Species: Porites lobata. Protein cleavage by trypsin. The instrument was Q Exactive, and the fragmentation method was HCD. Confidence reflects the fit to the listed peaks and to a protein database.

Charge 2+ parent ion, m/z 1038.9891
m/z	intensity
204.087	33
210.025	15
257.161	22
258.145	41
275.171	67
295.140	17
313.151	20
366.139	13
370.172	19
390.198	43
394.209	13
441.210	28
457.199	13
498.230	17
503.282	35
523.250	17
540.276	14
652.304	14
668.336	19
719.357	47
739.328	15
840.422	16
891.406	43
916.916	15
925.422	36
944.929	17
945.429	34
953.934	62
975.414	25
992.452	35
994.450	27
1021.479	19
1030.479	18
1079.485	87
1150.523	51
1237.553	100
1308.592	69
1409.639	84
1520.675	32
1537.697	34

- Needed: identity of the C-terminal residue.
  K, that is, lysine.

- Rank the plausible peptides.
  VAGPSQQTASASTGDSELDQK (prob. 0.99)

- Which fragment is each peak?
  275.171 y2; 390.198 y3; 503.282 y4; 719.357 y6; 891.406 y8; 992.452 y9; 1079.485 y10; 1150.523 y11; 1237.553 y12; 1308.592 y13; 1409.639 y14; 1537.697 y15; 925.422 y18++; 953.934 y19++; 540.276 b6; 668.336 b7; 840.422 b9; 257.161 y2-H2O; 258.145 y2-NH3; 1520.675 y15-NH3; 916.916 y18-NH3++; 944.929 y19-H2O++; 945.429 y19-NH3++; 394.209 b5-H2O; 523.250 b6-NH3; 1030.479 precursor-NH3++; 295.140 PSQ-H2O internal; 313.151 PSQ internal; 370.172 GPSQ internal; 441.210 PSQQ internal

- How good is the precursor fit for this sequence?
  m/z calculated: 1038.9876. Resulting error: +1.4 ppm.

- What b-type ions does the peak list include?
  b6, b7 and b9.